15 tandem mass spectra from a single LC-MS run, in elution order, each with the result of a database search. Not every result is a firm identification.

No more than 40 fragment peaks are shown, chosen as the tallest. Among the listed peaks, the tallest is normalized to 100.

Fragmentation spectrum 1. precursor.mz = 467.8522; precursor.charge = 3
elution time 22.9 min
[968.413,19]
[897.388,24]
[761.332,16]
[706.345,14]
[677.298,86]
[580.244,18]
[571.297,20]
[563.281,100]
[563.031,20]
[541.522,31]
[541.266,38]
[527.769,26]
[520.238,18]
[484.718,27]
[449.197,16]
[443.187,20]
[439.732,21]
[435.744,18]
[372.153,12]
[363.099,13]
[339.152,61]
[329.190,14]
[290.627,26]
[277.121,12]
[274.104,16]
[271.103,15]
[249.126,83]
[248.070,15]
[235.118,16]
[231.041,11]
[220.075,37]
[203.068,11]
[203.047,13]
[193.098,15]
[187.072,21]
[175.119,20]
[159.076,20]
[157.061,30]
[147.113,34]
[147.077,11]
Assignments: a2+ = 220.075 | b2+ = 248.070 | y2+ = 271.103 | internal SDA = 274.104 | y5++ = 290.627 | y6++ = 339.152 | b3+ = 363.099 | y3+ = 372.153 | y4+ = 443.187 | y8++ = 449.197 | y9++ = 484.718 | y10++ = 520.238 | y5+ = 580.244 | y6+ = 677.298 | y8+ = 897.388 | y9+ = 968.413
Putative peptide: C[Carbamidomethyl]SDAAGYPHATHD, high
PTMs: carbamidomethylation on C1 | Explained intensity: 41% | Species: Cricetulus griseus | Observed mass: 1400.535 Da

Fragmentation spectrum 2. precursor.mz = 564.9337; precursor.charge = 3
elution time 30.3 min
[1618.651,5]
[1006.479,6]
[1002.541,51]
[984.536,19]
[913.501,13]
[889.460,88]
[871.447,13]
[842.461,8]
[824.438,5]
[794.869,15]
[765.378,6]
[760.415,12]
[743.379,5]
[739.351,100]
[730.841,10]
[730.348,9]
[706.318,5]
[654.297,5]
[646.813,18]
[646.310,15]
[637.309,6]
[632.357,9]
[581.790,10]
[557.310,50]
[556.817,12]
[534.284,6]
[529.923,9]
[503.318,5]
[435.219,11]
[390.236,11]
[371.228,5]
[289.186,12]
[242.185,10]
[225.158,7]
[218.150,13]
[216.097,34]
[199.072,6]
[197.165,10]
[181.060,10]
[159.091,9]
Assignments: immonium W = 159.091 | b2-NH3+ = 199.072 | b2+ = 216.097 | y5+ = 435.219 | y6+ = 534.284 | y13++ = 581.790 | y14-H2O++ = 637.309 | y14++ = 646.310 | y14++ isotope = 646.813 | y15-H2O++ = 730.348 | y15-NH3++ = 730.841 | y15++ = 739.351 | y9+ = 765.378 | y16-NH3++ = 794.869 | y12+ = 1006.479
Putative peptide: SQWERPSGGSSVGGSSK, fairly high
PTMs: none | Explained intensity: 40% | Observed mass: 1691.779 Da

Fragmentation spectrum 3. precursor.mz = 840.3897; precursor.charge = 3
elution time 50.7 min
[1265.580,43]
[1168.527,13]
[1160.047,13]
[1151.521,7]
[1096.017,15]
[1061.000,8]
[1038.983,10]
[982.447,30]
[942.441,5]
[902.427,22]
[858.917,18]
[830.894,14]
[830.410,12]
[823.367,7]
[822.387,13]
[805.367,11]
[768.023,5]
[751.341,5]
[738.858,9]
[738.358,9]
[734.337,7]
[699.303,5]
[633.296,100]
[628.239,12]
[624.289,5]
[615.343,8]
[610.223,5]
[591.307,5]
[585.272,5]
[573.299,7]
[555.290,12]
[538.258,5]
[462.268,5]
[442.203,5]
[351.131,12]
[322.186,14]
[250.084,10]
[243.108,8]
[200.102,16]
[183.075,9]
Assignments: b2-NH3+ = 183.075 | b2+ = 200.102 | internal QN = 243.108 | b4+ = 442.203 | b5-NH3+ = 538.258 | b5+ = 555.290 | y13-H2O++ = 624.289 | y13++ = 633.296 | y8+ = 734.337 | y15++ = 738.358 | y15++ isotope = 738.858 | y9+ = 805.367 | y17++ = 830.410 | y18++ = 858.917 | y19++ = 902.427 | y10+ = 942.441 | y20++ = 982.447 | y21++ = 1038.983 | y22++ = 1096.017 | y12-NH3+ = 1151.521 | y23++ = 1160.047 | y12+ = 1168.527 | y13+ = 1265.580
Putative peptide: AQQNLC[Carbamidomethyl]SGPSPLPPEHAGAGTEGSR at M+1, high
PTMs: carbamidomethylation on C6 | Explained intensity: 73% | Species: Cricetulus griseus | Observed mass: 2518.147 Da (M+1 peak)

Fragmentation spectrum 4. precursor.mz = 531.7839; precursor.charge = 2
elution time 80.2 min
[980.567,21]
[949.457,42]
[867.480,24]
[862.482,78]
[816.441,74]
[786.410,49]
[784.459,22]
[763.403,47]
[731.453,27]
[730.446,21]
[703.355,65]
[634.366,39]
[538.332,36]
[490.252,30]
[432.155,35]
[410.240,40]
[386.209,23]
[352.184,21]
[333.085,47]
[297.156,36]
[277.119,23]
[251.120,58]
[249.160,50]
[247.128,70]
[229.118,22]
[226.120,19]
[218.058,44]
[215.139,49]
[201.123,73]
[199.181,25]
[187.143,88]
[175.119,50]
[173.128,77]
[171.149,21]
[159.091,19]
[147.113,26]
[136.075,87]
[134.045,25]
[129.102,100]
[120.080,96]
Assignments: immonium F = 120.080 | y1+ = 134.045 | y2-H2O+ = 229.118 | y2+ = 247.128 | a2+ = 251.120 | internal PQA = 297.156 | b6++ = 352.184 | internal PQAL = 410.240 | b6+ = 703.355 | y7+ = 784.459 | b7+ = 816.441
Putative peptide: MFKPQALLD, high
PTMs: none | Explained intensity: 29% | Observed mass: 1061.553 Da

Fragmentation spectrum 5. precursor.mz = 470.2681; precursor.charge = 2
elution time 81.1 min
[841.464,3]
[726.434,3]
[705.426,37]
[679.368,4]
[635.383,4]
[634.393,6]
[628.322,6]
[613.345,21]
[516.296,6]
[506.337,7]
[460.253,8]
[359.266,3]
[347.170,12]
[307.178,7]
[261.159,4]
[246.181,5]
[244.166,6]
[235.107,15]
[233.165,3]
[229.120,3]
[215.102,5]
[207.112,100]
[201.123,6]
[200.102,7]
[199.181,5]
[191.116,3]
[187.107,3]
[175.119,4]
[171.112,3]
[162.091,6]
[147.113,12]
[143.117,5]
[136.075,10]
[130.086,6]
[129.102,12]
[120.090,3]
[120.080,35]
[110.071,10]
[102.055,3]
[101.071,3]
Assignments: immonium Q = 101.071 | immonium F = 120.080 | y1-H2O+ = 129.102 | y1-NH3+ = 130.086 | y1+ = 147.113 | internal AQ = 200.102 | a2+ = 207.112 | internal FL-CO = 233.165 | b2+ = 235.107 | y2+ = 246.181 | internal FL = 261.159 | internal FAQ = 347.170 | y3+ = 359.266 | internal AQFL = 460.253 | y4+ = 506.337 | y5+ = 634.393 | y6+ = 705.426
Putative peptide: SFAQFLVK, high
PTMs: none | Explained intensity: 69% | Observed mass: 938.522 Da

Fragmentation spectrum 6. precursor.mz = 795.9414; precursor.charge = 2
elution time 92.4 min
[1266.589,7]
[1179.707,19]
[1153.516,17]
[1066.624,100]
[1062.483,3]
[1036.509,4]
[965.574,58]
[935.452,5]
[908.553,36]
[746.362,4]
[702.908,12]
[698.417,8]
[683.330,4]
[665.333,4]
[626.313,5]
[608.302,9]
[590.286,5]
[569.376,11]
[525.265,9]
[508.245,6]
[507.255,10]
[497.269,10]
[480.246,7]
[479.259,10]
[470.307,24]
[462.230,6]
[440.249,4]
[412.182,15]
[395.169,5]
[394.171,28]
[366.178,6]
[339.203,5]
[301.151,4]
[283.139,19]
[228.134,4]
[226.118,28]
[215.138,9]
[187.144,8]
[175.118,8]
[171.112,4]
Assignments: y1+ = 175.118 | internal IT-CO = 187.144 | internal IT = 215.138 | internal PQ = 226.118 | internal GPQ = 283.139 | internal PQI = 339.203 | b4-H2O+ = 394.171 | b4+ = 412.182 | internal PQIT = 440.249 | y4+ = 470.307 | a5+ = 497.269 | b5-H2O+ = 507.255 | b5+ = 525.265 | y5+ = 569.376 | b6-H2O+ = 608.302 | b6+ = 626.313 | b7+ = 683.330 | y6+ = 698.417 | y13++ = 702.908 | y8+ = 908.553 | y9+ = 965.574 | y10+ = 1066.624 | y11+ = 1179.707
Putative peptide: EGPQITGPIEVPVVR, high
PTMs: none | Explained intensity: 81% | Observed mass: 1589.868 Da

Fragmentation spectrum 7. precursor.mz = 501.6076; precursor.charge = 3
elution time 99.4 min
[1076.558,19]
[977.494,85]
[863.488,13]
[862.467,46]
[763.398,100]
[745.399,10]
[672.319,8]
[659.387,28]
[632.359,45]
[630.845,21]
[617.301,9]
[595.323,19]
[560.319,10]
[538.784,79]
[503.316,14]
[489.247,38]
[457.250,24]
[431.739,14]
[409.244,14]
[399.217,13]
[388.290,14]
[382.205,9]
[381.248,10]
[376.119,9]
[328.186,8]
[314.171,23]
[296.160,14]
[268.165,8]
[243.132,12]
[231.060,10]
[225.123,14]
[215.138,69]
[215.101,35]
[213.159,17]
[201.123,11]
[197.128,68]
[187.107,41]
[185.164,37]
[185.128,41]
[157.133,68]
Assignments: internal LA-CO = 157.133 | internal LA = 185.128 | internal LV-CO = 185.164 | internal VD-CO = 187.107 | internal LV = 213.159 | internal VD = 215.101 | a2+ = 215.138 | b2-H2O+ = 225.123 | b2+ = 243.132 | b3-H2O+ = 296.160 | b3+ = 314.171 | internal LVD = 328.186 | y6++ = 382.205 | y3+ = 388.290 | b4-H2O+ = 409.244 | y7++ = 431.739 | y8++ = 489.247 | y4+ = 503.316 | y9++ = 538.784 | y10++ = 595.323 | y11++ = 630.845 | y5+ = 632.359 | y6+ = 763.398 | y7+ = 862.467 | y8+ = 977.494 | y9+ = 1076.558
Putative peptide: ELALVDVMEDKLK, high
PTMs: none | Explained intensity: 79% | Observed mass: 1501.801 Da

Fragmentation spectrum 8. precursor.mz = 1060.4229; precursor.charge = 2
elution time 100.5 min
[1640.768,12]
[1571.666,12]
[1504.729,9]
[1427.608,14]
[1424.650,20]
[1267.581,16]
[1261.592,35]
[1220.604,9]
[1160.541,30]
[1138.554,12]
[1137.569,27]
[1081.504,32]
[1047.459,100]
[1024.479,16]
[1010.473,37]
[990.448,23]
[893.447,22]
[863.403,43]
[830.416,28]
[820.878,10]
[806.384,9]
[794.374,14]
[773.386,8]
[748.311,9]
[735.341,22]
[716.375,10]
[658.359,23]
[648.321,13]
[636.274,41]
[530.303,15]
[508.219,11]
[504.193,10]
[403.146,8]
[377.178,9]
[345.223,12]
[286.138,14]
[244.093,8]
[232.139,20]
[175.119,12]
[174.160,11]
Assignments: y1+ = 175.119 | b2+ = 244.093 | y3+ = 377.178 | y4+ = 508.219 | y6+ = 636.274 | y7+ = 735.341 | y8+ = 806.384 | y9+ = 863.403 | y10+ = 1010.473 | y11+ = 1081.504 | y12+ = 1267.581 | y13+ = 1427.608 | y15+ = 1571.666
Putative peptide: DQGSC[Carbamidomethyl]GSC[Carbamidomethyl]WAFGAVGAMSDR at M+1, high
PTMs: carbamidomethylation on C5 and carbamidomethylation on C8 | Explained intensity: 34% | Species: Cricetulus griseus | Observed mass: 2118.831 Da (M+1 peak)

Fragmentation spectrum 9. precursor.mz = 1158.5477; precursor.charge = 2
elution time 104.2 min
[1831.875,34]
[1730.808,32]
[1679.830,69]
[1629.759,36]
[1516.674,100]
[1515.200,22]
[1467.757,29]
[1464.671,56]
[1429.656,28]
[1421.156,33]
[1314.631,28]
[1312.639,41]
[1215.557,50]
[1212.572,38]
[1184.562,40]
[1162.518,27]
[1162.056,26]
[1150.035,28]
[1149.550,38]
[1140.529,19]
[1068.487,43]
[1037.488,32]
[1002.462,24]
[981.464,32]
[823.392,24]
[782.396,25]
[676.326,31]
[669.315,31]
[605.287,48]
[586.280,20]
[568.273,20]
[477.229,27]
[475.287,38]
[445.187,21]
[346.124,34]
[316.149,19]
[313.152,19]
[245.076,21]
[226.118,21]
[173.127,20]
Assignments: b3+ = 226.118 | b4+ = 313.152 | internal ISD = 316.149 | y5+ = 477.229 | b7-H2O+ = 568.273 | b7+ = 586.280 | y7+ = 605.287 | b8-H2O+ = 669.315 | y8+ = 676.326 | b9-H2O+ = 782.396 | y9+ = 823.392 | y11+ = 981.464 | b11+ = 1002.462 | y22-NH3++ = 1037.488 | y12+ = 1068.487 | parent-H2O++ = 1149.550 | parent-NH3++ = 1150.035 | y13+ = 1215.557 | y14+ = 1314.631 | y15+ = 1429.656 | y16+ = 1516.674 | y17+ = 1629.759 | y18+ = 1730.808 | y19+ = 1831.875
Putative peptide: PGASTATTISDVFSGTFAGAGESGK, high
PTMs: none | Explained intensity: 60% | Species: Cricetulus griseus | Observed mass: 2315.081 Da

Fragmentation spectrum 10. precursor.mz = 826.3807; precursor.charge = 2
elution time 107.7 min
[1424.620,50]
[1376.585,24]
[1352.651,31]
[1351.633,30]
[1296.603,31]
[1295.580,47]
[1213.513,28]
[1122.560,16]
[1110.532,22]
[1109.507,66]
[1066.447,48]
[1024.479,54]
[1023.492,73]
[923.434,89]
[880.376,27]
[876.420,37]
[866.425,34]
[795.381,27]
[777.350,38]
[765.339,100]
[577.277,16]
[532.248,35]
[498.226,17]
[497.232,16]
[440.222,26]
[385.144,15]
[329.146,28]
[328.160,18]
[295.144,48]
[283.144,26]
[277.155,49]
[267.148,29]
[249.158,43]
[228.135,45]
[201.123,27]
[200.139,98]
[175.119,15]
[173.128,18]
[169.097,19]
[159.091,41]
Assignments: immonium W = 159.091 | y1+ = 175.119 | a2+ = 200.139 | b2+ = 228.135 | y6+ = 795.381 | y7+ = 866.425 | y8+ = 923.434 | y9+ = 1109.507 | y11+ = 1295.580 | y12+ = 1424.620
Putative peptide: NIEGEWGAFNDIMR, high
PTMs: none | Explained intensity: 34% | Observed mass: 1650.747 Da

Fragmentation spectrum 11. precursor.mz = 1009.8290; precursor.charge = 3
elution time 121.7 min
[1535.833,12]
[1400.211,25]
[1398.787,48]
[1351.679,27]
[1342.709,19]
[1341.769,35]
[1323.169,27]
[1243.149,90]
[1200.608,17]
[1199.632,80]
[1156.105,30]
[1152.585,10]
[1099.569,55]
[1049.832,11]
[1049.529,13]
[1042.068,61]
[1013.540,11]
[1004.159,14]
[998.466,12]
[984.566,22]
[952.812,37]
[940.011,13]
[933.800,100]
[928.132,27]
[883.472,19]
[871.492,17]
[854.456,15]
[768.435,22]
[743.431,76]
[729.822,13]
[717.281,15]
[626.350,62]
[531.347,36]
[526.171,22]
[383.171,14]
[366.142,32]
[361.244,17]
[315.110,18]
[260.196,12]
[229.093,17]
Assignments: b3+ = 229.093 | y2+ = 260.196 | internal PGC[Carbamidomethyl] = 315.110 | y3+ = 361.244 | b5-NH3+ = 366.142 | b5+ = 383.171 | b6-NH3+ = 526.171 | y5+ = 531.347 | y7+ = 743.431 | y14++ = 768.435 | y8-NH3+ = 854.456 | y8+ = 871.492 | y16++ = 883.472 | y26+++ = 933.800 | y17++ = 940.011 | y27+++ = 952.812 | y9+ = 984.566 | parent-NH3+++ = 1004.159 | y18++ = 1013.540 | y19++ = 1042.068 | y20++ = 1099.569 | y21++ = 1156.105 | y22++ = 1199.632 | y23++ = 1243.149 | y24++ = 1323.169 | y12+ = 1341.769 | y25++ = 1351.679 | y13+ = 1398.787 | y26++ = 1400.211 | y14+ = 1535.833
Putative peptide: NGGPGC[Carbamidomethyl]SSLDGFLTEHGPFLIQPDGITLK, high
PTMs: carbamidomethylation on C6 | Explained intensity: 84% | Observed mass: 3026.465 Da

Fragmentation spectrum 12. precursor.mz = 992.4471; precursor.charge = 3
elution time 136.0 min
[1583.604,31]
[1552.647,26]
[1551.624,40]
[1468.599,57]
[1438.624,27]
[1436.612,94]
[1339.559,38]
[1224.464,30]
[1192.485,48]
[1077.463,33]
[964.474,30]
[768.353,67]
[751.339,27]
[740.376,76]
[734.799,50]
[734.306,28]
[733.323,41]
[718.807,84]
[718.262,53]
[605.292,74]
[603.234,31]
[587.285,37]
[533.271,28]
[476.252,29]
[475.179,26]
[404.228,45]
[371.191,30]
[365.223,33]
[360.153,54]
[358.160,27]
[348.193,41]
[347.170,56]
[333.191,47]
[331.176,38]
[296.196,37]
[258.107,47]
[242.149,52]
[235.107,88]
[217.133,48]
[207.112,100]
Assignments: no ion series assigned
Putative peptide: unidentified
Observed mass: 2974.319 Da

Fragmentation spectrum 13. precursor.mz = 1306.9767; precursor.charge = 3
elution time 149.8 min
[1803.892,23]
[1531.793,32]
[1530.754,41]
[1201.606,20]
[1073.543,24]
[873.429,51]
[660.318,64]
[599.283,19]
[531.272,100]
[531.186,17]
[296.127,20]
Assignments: y5+ = 531.272 | internal PC[Carbamidomethyl]LVE = 599.283 | y6+ = 660.318 | y8+ = 873.429 | y10+ = 1073.543 | y11+ = 1201.606 | y14+ = 1530.754 | y17+ = 1803.892
Putative peptide: ESPLPC[Carbamidomethyl]LVESLDQFTGEVISSVSELQSLNVEPSAEK at M+1, low
Observed mass: 3917.908 Da (M+1 peak)

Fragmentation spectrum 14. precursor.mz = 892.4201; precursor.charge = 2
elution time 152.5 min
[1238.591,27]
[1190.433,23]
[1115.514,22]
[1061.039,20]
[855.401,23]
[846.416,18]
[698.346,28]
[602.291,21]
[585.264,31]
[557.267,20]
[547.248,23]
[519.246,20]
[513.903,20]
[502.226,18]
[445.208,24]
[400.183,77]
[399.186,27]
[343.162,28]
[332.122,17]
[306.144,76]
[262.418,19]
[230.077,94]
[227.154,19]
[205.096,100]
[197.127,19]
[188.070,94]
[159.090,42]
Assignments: immonium W = 159.090 | internal PV = 197.127 | y1+ = 205.096 | b2+ = 230.077 | y2+ = 306.144 | b3+ = 343.162 | internal PVSD = 399.186 | b4+ = 400.183 | internal SDWL = 502.226 | b5+ = 547.248 | internal PVSDW = 585.264 | internal PVSDWL = 698.346
Putative peptide: DNLGFPVSDWLFSTW, fairly high
PTMs: none | Explained intensity: 59% | Species: Cricetulus griseus | Observed mass: 1782.826 Da

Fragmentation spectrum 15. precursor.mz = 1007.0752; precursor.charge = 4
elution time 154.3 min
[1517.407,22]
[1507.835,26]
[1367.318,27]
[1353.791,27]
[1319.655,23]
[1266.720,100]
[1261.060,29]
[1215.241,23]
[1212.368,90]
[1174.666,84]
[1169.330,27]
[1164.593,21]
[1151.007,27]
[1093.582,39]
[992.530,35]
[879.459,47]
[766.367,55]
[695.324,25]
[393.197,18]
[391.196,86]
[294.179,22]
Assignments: y2+ = 294.179 | b3+ = 391.196 | y6+ = 695.324 | y7+ = 766.367 | y8+ = 879.459 | y9+ = 992.530 | y10+ = 1093.582
Putative peptide: NLYIAGFSLLLSFLLRRLVTLISQQATLLASNEAFK at M+1, low; or NLYIAGFSLLLSFLLRRLVTLISQ[Deamidated]QATLLASNEAFK, very low
Observed mass: 4024.272 Da (M+1 peak)

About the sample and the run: The sample originates from Cricetulus griseus. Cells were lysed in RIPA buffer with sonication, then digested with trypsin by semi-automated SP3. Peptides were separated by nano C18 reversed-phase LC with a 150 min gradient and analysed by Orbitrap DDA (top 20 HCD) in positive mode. The sample: strain: CHO-K1 (monoclonal antibody producing); material: cells; medium: SFM-II; treatment: temperature shift to 31 °C. Proteins were proteolysed with trypsin. Note that the data were acquired on Orbitrap Eclipse with HCD fragmentation.